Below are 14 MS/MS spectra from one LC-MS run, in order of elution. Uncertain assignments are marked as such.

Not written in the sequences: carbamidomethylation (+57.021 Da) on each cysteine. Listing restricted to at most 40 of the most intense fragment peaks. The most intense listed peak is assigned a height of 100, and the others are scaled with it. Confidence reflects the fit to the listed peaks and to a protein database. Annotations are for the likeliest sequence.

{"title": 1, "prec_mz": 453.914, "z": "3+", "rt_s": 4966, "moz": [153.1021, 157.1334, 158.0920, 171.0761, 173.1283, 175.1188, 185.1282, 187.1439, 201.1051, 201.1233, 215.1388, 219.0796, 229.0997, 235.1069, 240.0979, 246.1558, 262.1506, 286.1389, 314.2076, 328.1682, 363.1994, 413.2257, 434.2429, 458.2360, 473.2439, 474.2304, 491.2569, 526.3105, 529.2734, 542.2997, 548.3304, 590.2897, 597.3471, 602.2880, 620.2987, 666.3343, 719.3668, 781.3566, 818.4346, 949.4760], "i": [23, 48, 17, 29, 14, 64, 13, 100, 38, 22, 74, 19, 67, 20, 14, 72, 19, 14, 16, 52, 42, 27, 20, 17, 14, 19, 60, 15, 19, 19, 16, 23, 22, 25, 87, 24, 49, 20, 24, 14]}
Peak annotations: 175.12 = y1 +R | 262.15 = y2 +S | 363.20 = y3 +T | 491.26 = y4 +Q | 620.30 = y5 +E | 719.37 = y6 +V | 818.43 = y7 +V | 949.48 = y8 +M | 215.14 = b2 +TL | 314.21 = b3 +V | 542.30 = b5 +PM | 158.09 = y1-NH3 | 473.24 = y4-H2O | 474.23 = y4-NH3 | 602.29 = y5-H2O | 187.14 = a2 | 201.11 = int(PM-CO) | 229.10 = int(PM) | 328.17 = int(VPM)
Match: TLVPMVVEQTSR
How sure: almost certain, 99%
Backbone bonds with an ion: 10 of 11
Protein's organism: Ruegeria pomeroyi
Residues whose order the peaks leave open: T1-L2

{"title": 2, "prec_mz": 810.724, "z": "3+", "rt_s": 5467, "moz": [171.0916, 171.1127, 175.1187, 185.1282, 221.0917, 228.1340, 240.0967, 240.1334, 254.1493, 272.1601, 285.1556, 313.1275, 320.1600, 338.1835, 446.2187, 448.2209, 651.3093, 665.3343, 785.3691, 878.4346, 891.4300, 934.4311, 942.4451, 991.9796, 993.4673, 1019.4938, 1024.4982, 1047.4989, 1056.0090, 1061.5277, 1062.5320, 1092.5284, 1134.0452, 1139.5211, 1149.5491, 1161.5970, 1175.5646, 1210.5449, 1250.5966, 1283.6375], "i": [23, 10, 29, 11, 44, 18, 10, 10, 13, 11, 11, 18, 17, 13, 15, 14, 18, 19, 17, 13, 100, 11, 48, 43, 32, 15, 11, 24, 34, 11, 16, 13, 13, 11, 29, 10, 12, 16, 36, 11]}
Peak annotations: 175.12 = y1 +R | 338.18 = y2 +Y | 665.33 = y5 +NNV | 891.43 = y7 +PE | 446.22 = y7 2+ | 1019.49 = y8 +Q | 785.37 = y13 2+ | 942.45 = y16 2+ +NSL | 991.98 = y17 2+ +V | 1056.01 = y18 2+ +Q | 1134.05 = y20 2+ +GV | 221.09 = b2 +YG | 320.16 = b3 +V | 448.22 = b4 +Q | 1047.50 = y18-NH3 2+ | 171.11 = int(LG) | 228.13 = int(VQ) | 254.15 = int(GLT-H2O) | 272.16 = int(GLT) | 285.16 = int(GVQ)
Match: YGVQVNSLGLTEQQPENNVYR + a sodium ion in place of a proton (+21.982 Da) (site open)
How sure: highly likely, 90%
Protein's organism: Ruegeria pomeroyi

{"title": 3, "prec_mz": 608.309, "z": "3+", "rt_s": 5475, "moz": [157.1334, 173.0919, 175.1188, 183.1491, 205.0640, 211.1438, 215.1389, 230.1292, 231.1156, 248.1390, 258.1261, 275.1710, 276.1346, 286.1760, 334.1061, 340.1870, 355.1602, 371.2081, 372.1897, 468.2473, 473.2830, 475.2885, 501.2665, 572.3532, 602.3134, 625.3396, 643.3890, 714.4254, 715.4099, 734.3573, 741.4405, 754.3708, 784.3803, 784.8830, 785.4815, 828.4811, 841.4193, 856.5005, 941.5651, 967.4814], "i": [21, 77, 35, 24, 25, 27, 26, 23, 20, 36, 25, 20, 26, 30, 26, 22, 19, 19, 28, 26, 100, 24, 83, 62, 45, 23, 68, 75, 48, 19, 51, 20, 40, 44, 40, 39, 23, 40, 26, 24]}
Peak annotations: 475.29 = y5 | 784.38 = y15 2+ | 286.18 = y6-NH3 2+ | 468.25 = b5-H2O | 602.31 = precursor-H2O 3+ | 784.88 = y15 2+ isotope
Match: AALTEEQLADGNLGSALK plus a sodium ion in place of a proton (+21.982 Da), site not determined
How sure: about even, 40%

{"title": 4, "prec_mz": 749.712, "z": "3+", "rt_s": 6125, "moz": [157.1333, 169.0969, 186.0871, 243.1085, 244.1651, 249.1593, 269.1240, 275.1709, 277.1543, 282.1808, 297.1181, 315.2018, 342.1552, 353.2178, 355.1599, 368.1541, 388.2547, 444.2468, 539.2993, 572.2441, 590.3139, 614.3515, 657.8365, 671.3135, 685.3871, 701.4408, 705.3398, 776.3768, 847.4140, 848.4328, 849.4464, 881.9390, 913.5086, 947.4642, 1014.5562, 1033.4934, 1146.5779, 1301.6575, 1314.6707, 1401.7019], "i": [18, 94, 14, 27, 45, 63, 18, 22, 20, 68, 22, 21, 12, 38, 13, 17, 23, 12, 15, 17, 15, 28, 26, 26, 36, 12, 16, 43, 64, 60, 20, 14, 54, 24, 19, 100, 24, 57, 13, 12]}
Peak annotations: 913.51 = y9 | 1014.56 = y10 +T | 1401.70 = y13 +YSH | 881.94 = y16 2+ +FVD | 186.09 = b2 +AN | 243.11 = b3 +G | 297.12 = b4-NH3 | 368.15 = b5-NH3
Match: ANGAAVFVDYSHTPDAVATALR via the M+1 peak
How sure: highly likely, 90%
Backbone bonds with an ion: 6 of 21
Protein's organism: Ruegeria pomeroyi
Residues whose order the peaks leave open: A1-N2, A4-V6, F7-D9, Y10-H12, P14-R22

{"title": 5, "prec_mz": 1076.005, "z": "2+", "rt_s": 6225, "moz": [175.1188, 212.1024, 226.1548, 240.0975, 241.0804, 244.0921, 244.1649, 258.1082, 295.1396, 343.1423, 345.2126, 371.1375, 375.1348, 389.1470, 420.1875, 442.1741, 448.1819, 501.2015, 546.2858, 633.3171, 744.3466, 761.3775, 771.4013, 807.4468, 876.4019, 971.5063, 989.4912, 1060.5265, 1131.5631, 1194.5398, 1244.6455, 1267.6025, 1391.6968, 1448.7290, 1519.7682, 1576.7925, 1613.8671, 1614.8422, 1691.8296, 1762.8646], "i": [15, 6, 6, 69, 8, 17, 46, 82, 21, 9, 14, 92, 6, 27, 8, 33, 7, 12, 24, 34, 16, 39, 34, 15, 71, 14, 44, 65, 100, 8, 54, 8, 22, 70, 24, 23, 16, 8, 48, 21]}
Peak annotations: 244.16 = y2 +PK | 345.21 = y3 +T | 546.29 = y6 +GGS | 633.32 = y7 +S | 761.38 = y8 +Q | 876.40 = y9 +D | 989.49 = y10 +L | 1060.53 = y11 +A | 1131.56 = y12 +A | 1244.65 = y13 +I | 1391.70 = y14 +F | 1448.73 = y15 +G | 1519.77 = y16 +A | 1576.79 = y17 +G | 1691.83 = y18 +N(+0.98) | 1762.86 = y19 +A | 258.11 = b2 +EQ | 389.15 = b3 +M | 226.15 = y2-H2O | 744.35 = y8-NH3 | 240.10 = b2-H2O | 241.08 = b2-NH3 | 371.14 = b3-H2O | 442.17 = b4-H2O | 244.09 = int(DQ) | 375.13 = int(MAN(+0.98)G)
Match: EQMAN(+0.98)GAGFIAALDQSGGSTPK
How sure: almost certain, 99%
Backbone bonds with an ion: 17 of 21
Protein's organism: Ruegeria pomeroyi
Residues whose order the peaks leave open: E1-Q2, G17-S19, P21-K22

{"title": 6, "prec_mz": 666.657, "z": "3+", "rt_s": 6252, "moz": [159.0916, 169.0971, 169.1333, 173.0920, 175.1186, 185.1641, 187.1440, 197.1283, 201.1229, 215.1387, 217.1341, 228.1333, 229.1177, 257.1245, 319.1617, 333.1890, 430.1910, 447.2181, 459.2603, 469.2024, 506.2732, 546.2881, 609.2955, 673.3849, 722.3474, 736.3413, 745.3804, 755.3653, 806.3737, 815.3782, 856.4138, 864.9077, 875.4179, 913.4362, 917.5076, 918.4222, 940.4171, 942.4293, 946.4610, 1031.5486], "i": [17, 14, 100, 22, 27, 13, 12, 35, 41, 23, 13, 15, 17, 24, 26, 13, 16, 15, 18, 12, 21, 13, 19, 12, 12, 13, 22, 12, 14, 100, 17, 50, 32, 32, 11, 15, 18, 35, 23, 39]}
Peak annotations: 319.16 = y3 +GDK | 447.22 = y4 +Q | 546.29 = y5 +V | 940.42 = y8 +GE(+21.98)W | 736.34 = y13 2+ | 815.38 = y15 2+ +GT | 864.91 = y16 2+ +V | 913.44 = y17 2+ +P | 609.30 = y17 3+ | 173.09 = b2 +TA | 430.19 = y4-NH3 | 806.37 = y15-H2O 2+ | 856.41 = y16-NH3 2+ | 159.09 = imm W
Match: TAPVGTGPYTLGEWVQGDK with a sodium ion in place of a proton (+21.982 Da) (unlocalised)
How sure: about even, 40%

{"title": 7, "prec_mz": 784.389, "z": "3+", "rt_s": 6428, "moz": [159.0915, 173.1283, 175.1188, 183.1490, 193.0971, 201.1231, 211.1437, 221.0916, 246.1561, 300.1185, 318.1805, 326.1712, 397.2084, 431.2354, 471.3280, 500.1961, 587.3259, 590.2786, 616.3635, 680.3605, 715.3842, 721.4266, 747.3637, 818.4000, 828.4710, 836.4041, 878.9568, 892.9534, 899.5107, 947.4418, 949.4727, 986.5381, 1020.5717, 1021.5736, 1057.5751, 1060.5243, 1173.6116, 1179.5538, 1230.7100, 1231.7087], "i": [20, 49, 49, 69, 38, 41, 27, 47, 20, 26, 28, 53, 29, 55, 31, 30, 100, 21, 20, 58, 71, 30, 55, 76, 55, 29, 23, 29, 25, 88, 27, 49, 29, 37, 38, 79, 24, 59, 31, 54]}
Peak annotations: 175.12 = y1 +R | 747.36 = y6 | 818.40 = y7 +A | 947.44 = y8 +E | 1060.52 = y9 +I | 1173.61 = y10 +I | 201.12 = b2 +TV | 173.13 = a2
Match: TVSYGSGTAGGPAAIIEASNELER via the M+1 peak
How sure: highly likely, 90%
Backbone bonds with an ion: 7 of 23
Protein's organism: Ruegeria pomeroyi
Residues whose order the peaks leave open: T1-V2, S3-A14, S19-E23

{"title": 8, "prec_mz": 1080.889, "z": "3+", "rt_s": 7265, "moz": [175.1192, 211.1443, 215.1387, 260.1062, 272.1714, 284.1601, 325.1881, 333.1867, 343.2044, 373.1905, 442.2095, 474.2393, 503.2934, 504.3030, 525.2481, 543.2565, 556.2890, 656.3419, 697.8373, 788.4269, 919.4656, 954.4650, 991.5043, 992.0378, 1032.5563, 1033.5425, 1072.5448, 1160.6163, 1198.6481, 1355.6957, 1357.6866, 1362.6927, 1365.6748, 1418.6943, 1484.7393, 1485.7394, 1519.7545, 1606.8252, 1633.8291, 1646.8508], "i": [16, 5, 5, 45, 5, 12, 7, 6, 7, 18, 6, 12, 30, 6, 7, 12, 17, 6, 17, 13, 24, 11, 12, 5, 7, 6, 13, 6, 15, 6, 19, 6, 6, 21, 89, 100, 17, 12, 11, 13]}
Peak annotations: 175.12 = y1 +R | 333.19 = y3 +AS | 503.29 = y5 +GL | 788.43 = y8 +GLD | 919.47 = y9 +M | 1032.56 = y10 +I | 1160.62 = y11 +Q | 1418.69 = y15 | 1519.75 = y16 +T | 954.47 = b9 | 697.84 = b13 2+ | 1606.83 = b15 +IV | 373.19 = int(QIM)
Match: LDAAGFEHLPSQQIVLTGGGSQIMGLDGLASR via the M+2 peak
How sure: highly likely, 90%
Backbone bonds with an ion: 12 of 31
Protein's organism: Ruegeria pomeroyi
Residues whose order the peaks leave open: L1-L9, P10-Q13, I14-V15, G18-S21, G25-D27, G28-L29, A30-S31

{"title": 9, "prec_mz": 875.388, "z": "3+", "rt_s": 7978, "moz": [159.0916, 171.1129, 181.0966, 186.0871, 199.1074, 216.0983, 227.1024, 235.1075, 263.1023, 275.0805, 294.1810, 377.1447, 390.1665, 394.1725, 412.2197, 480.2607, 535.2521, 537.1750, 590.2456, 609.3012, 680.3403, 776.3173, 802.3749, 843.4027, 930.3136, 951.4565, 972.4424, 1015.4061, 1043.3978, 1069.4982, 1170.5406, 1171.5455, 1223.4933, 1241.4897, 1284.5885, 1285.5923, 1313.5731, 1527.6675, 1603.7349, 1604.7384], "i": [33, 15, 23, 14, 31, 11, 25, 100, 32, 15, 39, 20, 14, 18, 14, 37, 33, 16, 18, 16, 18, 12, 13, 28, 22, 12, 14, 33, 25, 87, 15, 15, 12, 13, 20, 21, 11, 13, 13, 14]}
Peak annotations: nothing assigned
Match: unidentified

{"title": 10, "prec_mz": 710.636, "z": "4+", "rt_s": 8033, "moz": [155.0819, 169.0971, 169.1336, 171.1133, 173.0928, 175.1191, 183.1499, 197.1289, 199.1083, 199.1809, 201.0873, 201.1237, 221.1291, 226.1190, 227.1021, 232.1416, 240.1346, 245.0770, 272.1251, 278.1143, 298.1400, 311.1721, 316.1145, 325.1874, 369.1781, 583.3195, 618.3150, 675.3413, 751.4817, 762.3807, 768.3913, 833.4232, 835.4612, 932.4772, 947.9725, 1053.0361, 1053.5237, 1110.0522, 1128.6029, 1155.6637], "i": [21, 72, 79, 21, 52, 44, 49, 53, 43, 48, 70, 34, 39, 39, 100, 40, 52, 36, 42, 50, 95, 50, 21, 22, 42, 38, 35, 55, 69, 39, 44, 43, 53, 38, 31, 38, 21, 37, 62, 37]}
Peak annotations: 175.12 = y1 +R | 232.14 = y2 +G | 618.32 = y6 | 675.34 = y7 +G | 762.38 = y8 +S | 833.42 = y9 +A | 932.48 = y10 +V | 1128.60 = y12 +PV
Match: AMVGTMALVPQVVSAVGVPVVASGGITDGR via the M+1 peak
How sure: highly likely, 90%
Backbone bonds with an ion: 8 of 29
Protein's organism: Ruegeria pomeroyi
Residues whose order the peaks leave open: A1-V18, P19-V20, G25-D28

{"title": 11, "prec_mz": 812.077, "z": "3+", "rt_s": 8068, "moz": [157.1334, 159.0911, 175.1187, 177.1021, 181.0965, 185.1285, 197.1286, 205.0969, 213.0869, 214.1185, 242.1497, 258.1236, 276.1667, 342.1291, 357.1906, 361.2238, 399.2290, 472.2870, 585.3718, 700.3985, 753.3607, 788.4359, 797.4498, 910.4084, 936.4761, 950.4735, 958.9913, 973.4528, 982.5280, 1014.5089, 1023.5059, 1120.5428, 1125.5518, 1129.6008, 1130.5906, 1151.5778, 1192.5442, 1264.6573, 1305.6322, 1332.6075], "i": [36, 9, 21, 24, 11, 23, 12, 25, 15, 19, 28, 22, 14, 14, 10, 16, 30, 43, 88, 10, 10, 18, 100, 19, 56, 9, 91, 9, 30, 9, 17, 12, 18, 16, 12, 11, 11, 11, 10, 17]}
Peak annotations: 175.12 = y1 +R | 276.17 = y2 +T | 472.29 = y4 +PV | 585.37 = y5 +L | 700.40 = y6 +D | 797.45 = y7 +P | 399.23 = y7 2+ | 982.53 = y9 +GQ | 1129.60 = y10 +F | 958.99 = y17 2+ | 1023.51 = y18 2+ +E | 1125.55 = y20 2+ +GF | 185.13 = b2 +AL | 242.15 = b3 +G | 1192.54 = b11 | 1305.63 = b12 +L | 950.47 = y17-NH3 2+ | 1014.51 = y18-H2O 2+ | 157.13 = a2 | 177.10 = int(GF-CO) | 197.13 = int(PV) | 205.10 = int(GF) | 213.09 = int(PD)
Match: ALGFEPEDLPTLFGQPDLPVTR + a sodium ion in place of a proton (+21.982 Da) (site open)
How sure: highly likely, 90%
Protein's organism: Ruegeria pomeroyi

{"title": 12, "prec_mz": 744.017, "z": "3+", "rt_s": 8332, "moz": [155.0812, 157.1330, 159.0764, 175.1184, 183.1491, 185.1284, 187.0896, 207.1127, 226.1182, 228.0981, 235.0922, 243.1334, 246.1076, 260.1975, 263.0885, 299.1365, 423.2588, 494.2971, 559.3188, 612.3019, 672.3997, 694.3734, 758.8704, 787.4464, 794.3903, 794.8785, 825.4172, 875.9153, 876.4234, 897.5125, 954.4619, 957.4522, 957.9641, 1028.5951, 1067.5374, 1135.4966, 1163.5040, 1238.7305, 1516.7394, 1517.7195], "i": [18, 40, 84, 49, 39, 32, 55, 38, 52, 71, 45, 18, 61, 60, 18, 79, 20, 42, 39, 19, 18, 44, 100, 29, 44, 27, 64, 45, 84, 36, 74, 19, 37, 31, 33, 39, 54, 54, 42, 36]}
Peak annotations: nothing assigned
Match: unassigned

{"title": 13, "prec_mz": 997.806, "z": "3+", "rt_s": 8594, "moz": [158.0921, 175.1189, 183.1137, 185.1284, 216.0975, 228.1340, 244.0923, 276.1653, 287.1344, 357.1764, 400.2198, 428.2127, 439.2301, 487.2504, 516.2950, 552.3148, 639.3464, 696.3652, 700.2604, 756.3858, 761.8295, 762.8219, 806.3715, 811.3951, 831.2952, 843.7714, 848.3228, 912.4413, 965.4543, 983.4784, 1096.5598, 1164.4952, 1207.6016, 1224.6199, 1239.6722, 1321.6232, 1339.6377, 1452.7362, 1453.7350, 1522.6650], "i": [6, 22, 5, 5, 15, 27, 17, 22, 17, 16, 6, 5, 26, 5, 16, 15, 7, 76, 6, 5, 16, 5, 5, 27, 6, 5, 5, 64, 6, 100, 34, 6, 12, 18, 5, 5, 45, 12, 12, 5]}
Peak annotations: 175.12 = y1 +R | 276.17 = y2 +T | 439.23 = y3 +Y | 552.31 = y4 +L | 639.35 = y5 +S | 696.37 = y6 +G | 811.40 = y7 +D | 912.44 = y8 +T | 983.48 = y9 +A | 1096.56 = y10 +L | 1224.62 = y11 +Q | 1339.64 = y12 +D | 1452.74 = y13 +I | 228.13 = b2 +LN | 158.09 = y1-NH3 | 1207.60 = y11-NH3 | 1321.62 = y12-H2O | 700.26 = b6-NH3 | 185.13 = int(AI) | 216.10 = int(TN) | 244.09 = int(DQ) | 287.13 = int(TNA) | 357.18 = int(IDQ) | 400.22 = int(ITNA) | 428.21 = int(AIDQ) | 1453.74 = y13 isotope
Match: LNMNDEM(+15.99)STSITNAIDQLATDGSLYTR via the M+1 peak
How sure: more likely than not, 75%
Runners-up: LNM(+15.99)NDEMSTSITNAIDQLATDGSLYTR via the M+1 peak (less likely, 10%)
Localization is not certain.
Protein's organism: Ruegeria pomeroyi

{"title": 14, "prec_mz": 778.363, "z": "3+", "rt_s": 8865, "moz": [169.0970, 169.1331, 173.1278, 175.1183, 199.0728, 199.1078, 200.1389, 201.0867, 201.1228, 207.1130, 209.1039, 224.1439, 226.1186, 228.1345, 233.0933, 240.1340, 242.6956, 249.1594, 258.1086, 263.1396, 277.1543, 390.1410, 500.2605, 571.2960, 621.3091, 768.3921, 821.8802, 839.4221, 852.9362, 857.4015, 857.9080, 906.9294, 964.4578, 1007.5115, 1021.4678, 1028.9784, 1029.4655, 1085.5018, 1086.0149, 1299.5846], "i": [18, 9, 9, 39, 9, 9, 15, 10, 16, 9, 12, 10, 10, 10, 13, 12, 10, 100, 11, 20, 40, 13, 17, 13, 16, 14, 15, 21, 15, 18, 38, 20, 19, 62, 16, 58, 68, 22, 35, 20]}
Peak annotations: 175.12 = y1 +R | 621.31 = y5 | 768.39 = y6 +F | 839.42 = y7 +A | 1007.51 = y9 +PA | 821.88 = y15 2+ | 857.40 = y16 2+ +A | 906.93 = y17 2+ +V | 964.46 = y18 2+ +D | 1028.98 = y19 2+ +E | 1085.50 = y20 2+ +L | 277.15 = b2 +YL | 249.16 = a2 | 169.10 = int(AP) | 240.13 = int(APA)
Match: YLEDVAEGLENAPAAFMAMLR and a sodium ion in place of a proton (+21.982 Da), position not fixed by the fragments
How sure: highly likely, 90%
Protein's organism: Ruegeria pomeroyi

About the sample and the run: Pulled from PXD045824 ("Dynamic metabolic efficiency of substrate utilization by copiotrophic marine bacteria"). Organisms in this study: Alteromonas macleodii and Ruegeria pomeroyi DSS-3. The sample: strain: DSS-3; material: cells; medium: acetate. The digesting enzyme was trypsin. Tandem mass spectra were obtained on Orbitrap Fusion.